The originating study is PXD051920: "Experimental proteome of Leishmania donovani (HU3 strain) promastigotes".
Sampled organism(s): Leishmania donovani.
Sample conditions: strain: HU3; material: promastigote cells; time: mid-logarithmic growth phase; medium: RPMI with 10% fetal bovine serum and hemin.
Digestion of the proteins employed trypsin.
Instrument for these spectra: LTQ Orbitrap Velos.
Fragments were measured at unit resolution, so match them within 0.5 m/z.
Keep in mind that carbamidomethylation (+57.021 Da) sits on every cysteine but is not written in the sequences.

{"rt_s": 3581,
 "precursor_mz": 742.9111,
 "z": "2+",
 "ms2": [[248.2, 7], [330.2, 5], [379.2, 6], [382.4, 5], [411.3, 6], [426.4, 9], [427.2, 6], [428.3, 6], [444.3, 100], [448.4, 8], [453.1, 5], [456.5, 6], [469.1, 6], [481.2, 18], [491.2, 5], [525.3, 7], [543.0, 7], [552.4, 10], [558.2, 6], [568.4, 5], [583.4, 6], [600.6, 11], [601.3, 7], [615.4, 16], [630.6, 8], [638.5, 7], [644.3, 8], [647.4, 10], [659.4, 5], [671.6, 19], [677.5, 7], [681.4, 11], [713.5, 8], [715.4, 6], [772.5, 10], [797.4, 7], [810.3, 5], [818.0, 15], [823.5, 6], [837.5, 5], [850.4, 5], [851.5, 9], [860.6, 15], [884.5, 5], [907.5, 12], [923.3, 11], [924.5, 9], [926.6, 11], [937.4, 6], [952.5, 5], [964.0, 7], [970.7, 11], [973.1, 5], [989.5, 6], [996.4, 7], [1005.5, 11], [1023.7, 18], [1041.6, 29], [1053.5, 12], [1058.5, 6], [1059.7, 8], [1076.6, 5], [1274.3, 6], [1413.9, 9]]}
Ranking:
- QLGQAQSTAGVPVTK	very strong
Formula: C63H109N19O22
Calculated monoisotopic mass: 1483.7995 Da
Share of listed intensity explained: 39%
Backbone bonds with an ion: 5 of 14
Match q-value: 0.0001
Residues the ladder does not order: Q1-S7, G10-V11, P12-V13, T14-K15
Fragment ions: y2 = 248.2; y3-NH3 = 330.2; y4-H2O = 426.4; y4 = 444.3; b5-NH3 = 481.2; y6-NH3 = 583.4; y6 = 600.6; y7 = 671.6; b7 = 713.5; y8 = 772.5; b8-NH3 = 797.4; b11-H2O = 1023.7; b11 = 1041.6